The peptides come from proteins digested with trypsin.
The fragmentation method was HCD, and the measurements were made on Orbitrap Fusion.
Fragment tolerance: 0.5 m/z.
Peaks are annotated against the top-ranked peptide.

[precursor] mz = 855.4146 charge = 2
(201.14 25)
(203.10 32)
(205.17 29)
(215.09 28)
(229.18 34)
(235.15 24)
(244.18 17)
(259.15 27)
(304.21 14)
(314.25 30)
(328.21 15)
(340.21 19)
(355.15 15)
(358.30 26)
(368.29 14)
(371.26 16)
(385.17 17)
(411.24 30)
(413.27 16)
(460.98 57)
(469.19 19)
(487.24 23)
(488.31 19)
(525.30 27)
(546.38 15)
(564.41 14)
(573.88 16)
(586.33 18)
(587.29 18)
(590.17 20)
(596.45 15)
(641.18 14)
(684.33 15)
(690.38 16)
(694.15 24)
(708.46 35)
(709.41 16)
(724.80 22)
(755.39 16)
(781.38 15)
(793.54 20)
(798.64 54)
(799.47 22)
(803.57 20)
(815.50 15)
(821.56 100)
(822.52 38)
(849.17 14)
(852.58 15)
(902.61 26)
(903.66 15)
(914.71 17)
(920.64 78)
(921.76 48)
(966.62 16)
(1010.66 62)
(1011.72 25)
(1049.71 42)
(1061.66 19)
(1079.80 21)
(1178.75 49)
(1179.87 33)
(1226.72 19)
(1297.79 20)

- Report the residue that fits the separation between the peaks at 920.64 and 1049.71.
  The residue matching the gap of 129.07 is glutamate (E), residue mass 129.04.

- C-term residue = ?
  The residue is glutamate (E).

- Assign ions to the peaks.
  205.17 (y2), 235.15 (b2), 708.46 (b7), 821.56 (b8), 920.64 (b9), 460.98 (b9++), 1049.71 (b10), 1178.75 (b11), 690.38 (b7-H2O), 803.57 (b8-H2O), 902.61 (b9-H2O), 793.54 (a8), 304.21 (y3 or b3-H2O), 709.41 (b7 isotope), 822.52 (b8 isotope), 903.66 (b9-H2O isotope), 921.76 (b9 isotope), 1179.87 (b11 isotope)

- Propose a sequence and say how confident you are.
  HPSADSLLVEEIDVGE
Certainty: very high, 99%

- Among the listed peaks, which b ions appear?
  b2, b7, b8, b9, b10 and b11.

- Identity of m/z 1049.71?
  That's b10 at m/z 1049.71, in other words the first 10 residues (HPSADSLLVE), charge 1+.

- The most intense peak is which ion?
  m/z 821.56 is b8: the first 8 residues (HPSADSLL), charge 1+.